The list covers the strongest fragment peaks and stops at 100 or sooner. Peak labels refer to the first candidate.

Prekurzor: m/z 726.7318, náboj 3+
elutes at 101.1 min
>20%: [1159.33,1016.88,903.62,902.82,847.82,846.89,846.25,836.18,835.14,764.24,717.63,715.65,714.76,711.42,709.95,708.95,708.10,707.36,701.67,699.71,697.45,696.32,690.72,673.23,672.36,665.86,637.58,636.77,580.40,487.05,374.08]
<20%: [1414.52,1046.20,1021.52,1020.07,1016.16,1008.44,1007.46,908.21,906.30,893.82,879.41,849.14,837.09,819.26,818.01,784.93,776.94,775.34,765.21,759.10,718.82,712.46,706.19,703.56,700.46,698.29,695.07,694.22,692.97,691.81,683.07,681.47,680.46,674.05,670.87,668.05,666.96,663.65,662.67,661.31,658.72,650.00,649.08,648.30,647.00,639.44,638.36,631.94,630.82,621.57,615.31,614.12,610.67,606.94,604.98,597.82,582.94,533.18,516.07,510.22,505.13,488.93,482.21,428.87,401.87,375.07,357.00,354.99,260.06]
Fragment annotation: y(2)+ +IK at 260.06 | y(3)+ +N at 374.08 | y(4)+ +L at 487.05 | y(6)+ +NY at 764.24 | y(7)+ +A at 835.14 | y(8)+ +A at 906.30 | y(9)++ +L at 510.22 | b(9)+ at 1046.20 | b(10)+ +I at 1159.33 | b(10)++ at 580.40 | b(11)++ +L at 636.77 | b(12)++ +A at 672.36 | b(13)+ +A at 1414.52 | b(13)++ at 708.10 | b(15)++ +NY at 846.89 | b(16)++ +L at 902.82 | b(18)++ +NI at 1016.88 | y(3)-NH3+ at 357.00 | b(18)-H2O++ at 1007.46 | y(3)+ 13C at 375.07 | y(6)+ 13C at 765.21
Sequence: VDQNTLFDLILAANYLNIK (0.90)
Modified residues: none
Formula: C100H160N24O30
Calculated monoisotopic mass: 2177.1732 Da
Precursor error: +0.2 ppm
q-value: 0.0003
Measured neutral mass: 2177.174 Da

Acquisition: The protease here was trypsin. The method of fragmentation was CID. Expect fragment mass errors of up to 0.5 m/z.